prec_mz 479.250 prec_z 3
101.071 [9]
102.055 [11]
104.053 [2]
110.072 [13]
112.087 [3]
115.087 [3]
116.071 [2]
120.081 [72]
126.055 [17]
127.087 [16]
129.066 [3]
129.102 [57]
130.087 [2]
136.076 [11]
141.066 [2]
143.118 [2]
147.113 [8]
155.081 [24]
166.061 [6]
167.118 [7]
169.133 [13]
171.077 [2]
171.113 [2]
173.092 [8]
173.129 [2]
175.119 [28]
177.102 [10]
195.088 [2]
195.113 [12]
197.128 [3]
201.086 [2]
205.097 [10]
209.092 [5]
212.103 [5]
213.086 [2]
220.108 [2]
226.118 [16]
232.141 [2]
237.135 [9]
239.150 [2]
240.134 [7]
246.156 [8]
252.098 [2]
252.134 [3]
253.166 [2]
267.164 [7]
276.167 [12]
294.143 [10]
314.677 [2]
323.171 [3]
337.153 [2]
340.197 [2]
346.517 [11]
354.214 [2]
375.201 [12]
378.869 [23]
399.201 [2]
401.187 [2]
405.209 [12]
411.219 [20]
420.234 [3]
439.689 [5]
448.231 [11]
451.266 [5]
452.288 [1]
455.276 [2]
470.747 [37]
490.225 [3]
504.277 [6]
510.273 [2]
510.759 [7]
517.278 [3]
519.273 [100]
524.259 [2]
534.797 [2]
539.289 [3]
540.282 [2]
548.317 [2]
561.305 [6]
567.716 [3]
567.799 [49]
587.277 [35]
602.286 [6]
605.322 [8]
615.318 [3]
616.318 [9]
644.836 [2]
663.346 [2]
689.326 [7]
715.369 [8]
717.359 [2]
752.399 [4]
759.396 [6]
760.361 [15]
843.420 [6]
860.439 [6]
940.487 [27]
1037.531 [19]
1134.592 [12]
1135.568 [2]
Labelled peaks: 101.071 immonium Q | 102.055 immonium E | 112.087 immonium R-NH3 | 120.081 immonium F | 127.087 int. GP-CO | 155.081 int. GP | 167.118 int. PP-CO | 173.092 int. AE-CO | 175.119 y1 | 177.102 a2 | 195.113 int. PP | 201.086 int. AE | 205.097 b2 | 213.086 int. PD | 226.118 int. PQ | 252.134 int. GPP | 294.143 y5++ | 323.171 int. PPQ | 354.214 int. PQK | 375.201 y3 | 378.869 y10+++ | 399.201 b4 | 411.219 y11+++ | 451.266 int. PPQK | 470.747 y8++ | 490.225 y4 | 510.273 y9-H2O++ | 510.759 y9-NH3++ | 517.278 int. PPPPQ | 519.273 y9++ | 548.317 int. PPPQK | 567.799 y10++ | 587.277 y5 | 616.318 y11++ | 644.836 y12++ | 663.346 int. PPQKPD | 715.369 y6 | 940.487 y8 | 1037.531 y9 | 1134.592 y10
Candidate: FGPPPPQKPDAER - confident
Mods: none
Calculated mass: 1434.7256 Da
Cleavages seen: 10 of 12
Protein match: Adipocyte enhancer-binding protein 1 (AEBP1, Q8IUX7)
Residues: 318-330
Neutral mass: 1434.728 Da

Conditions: The sample was obtained from Homo sapiens. The data were collected using HCD fragmentation.